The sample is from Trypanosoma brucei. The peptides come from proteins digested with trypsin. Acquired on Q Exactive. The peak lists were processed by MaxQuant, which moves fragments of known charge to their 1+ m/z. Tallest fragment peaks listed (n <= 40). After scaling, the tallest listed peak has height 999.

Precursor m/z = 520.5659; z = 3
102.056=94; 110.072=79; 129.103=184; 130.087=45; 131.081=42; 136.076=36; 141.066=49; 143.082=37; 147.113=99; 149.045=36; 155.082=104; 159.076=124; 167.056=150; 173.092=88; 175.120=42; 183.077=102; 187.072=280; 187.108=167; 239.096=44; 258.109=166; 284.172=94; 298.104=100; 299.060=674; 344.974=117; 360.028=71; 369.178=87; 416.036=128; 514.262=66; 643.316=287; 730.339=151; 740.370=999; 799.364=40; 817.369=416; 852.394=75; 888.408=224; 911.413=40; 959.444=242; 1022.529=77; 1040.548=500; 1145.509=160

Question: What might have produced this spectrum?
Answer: EADVGEAASSETEHK - near certain, 99%

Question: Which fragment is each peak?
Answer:
102.06  a1
110.07  Imm-H
129.10  y1-H2O
130.09  y1-NH3
147.11  y1
173.09  a2
183.08  b2-H2O
258.11  int GEA
284.17  y2
298.10  b3-H2O
514.26  y4
730.34  y6
799.36  y7-H2O
817.37  y7
888.41  y8
959.44  y9
1145.51  y11